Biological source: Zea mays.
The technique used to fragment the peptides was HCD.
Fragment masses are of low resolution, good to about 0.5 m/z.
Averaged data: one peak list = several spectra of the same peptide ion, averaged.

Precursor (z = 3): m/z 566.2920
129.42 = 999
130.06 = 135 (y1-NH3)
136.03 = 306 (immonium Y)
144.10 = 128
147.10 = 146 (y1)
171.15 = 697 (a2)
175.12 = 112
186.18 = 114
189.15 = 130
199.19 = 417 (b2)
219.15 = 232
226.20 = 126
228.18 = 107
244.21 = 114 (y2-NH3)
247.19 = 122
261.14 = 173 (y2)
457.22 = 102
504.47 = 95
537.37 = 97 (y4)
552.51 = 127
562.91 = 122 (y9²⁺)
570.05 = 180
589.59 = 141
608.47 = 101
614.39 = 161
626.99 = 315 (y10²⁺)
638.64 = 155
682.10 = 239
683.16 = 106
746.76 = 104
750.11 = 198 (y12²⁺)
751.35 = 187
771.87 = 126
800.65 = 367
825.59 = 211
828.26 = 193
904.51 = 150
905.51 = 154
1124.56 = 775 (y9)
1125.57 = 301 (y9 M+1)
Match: VVFVKPEDDMYINK, very likely, 90%